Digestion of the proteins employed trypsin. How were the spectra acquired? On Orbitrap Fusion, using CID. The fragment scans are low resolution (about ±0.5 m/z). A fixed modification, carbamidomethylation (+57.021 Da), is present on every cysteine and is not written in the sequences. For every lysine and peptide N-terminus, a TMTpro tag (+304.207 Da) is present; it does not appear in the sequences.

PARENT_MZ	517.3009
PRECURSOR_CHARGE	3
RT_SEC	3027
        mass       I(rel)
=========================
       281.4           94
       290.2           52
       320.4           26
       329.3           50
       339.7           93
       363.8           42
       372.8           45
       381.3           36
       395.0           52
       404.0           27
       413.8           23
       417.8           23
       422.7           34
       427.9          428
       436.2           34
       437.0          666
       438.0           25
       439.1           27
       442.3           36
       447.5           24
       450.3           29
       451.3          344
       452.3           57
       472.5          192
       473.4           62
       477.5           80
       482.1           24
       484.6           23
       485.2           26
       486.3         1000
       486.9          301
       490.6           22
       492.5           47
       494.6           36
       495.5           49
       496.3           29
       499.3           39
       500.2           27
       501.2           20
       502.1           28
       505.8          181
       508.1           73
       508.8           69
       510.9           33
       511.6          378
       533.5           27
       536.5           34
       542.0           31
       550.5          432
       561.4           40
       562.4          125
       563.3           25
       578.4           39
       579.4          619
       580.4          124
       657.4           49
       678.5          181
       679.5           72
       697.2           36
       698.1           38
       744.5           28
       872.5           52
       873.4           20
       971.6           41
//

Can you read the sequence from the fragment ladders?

The precursor sits at m/z 517.3009 with charge 3+, so the neutral mass is 1548.881 Da.

The y-ion series, read from the C-terminus, with a start of 19.018 (water plus a proton):
y1 451.3: +432.3 = K(+304.21)
y2 579.4: +128.1 = Q
y3 678.5: +99.1 = V
What is left from the last y ion to MH+: 871.4 = a stretch of undetermined residues

The b series is read from the N-terminus and starts from a proton (1.007):
b1 442.3: +441.3 = H with the terminal +304.21
b2 499.3: +57.0 = G
b4 657.4: +158.1 = a gap that could be A + S, or G + T
b5 744.5: +87.1 = S
b6 872.5: +128.0 = Q
b7 971.6: +99.1 = V
Beyond the last b ion, up to the whole peptide (MH+, less water): 560.3 = a gap that could be K(+304.21) + Q

What the steps support is HG<gap 158.1>SQVQK; they leave the rest open.

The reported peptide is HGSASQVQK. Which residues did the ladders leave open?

- SA: calculated 158.069, observed 158.1
Whole peptide: calculated 1548.887 Da, measured 1548.881.

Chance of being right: 0.99
Fragment matches:
451.3  y1
579.4  y2
678.5  y3
339.7  y3++
447.5  y5++
442.3  b1
499.3  b2
657.4  b4
744.5  b5
872.5  b6
437.0  b6++
971.6  b7
486.3  b7++
550.5  b8++
562.4  y2-NH3
427.9  b6-H2O++
477.5  b7-H2O++
511.6  p-H2O+++
452.3  y1 isotope
563.3  y2-NH3 isotope
580.4  y2 isotope
679.5  y3 isotope
873.4  b6 isotope